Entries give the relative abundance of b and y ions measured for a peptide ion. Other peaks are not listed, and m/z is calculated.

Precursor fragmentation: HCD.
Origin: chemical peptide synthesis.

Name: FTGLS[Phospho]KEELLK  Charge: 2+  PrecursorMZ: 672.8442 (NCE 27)
147.113[100] [y1]
249.123[42] [b2]
260.197[59] [y2]
306.145[12] [b3]
373.281[34] [y3]
502.324[25] [y4]
543.249[7] [b9(2+)]
548.786[96] [y9(2+)]
599.310[81] [y10(2+)]
631.366[18] [y5]
759.461[22] [y6]
843.365[13] [b7]
926.459[30] [y7]
972.407[23] [b8]
1085.491[42] [b9]
1096.565[47] [y9]
1198.576[30] [b10]

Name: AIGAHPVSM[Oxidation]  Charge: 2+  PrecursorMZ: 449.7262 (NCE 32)
166.053[36] [y1]
185.128[22] [b2]
242.150[5] [b3]
253.085[54] [y2]
313.187[2] [b4]
352.154[4] [y3]
367.203[4] [b8(2+)]
414.208[1] [y8(2+)]
449.206[100] [y4]
450.246[8] [b5]
547.299[4] [b6]
586.265[11] [y5]
646.367[5] [b7]
657.302[3] [y6]
714.324[85] [y7]
733.399[3] [b8]
827.408[4] [y8]

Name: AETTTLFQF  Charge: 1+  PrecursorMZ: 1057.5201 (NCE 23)
201.087[2] [b2]
294.145[16] [y2]
302.135[3] [b3]
403.182[4] [b4]
441.213[28] [y3]
504.230[18] [b5]
554.297[28] [y4]
617.314[100] [b6]
655.345[21] [y5]
756.393[11] [y6]
764.383[98] [b7]
857.440[15] [y7]
892.441[91] [b8]

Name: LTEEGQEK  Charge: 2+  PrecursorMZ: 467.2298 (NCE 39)
147.113[54] [y1]
215.139[21] [b2]
276.155[40] [y2]
461.235[69] [y4]
590.278[52] [y5]
719.321[100] [y6]
820.368[58] [y7]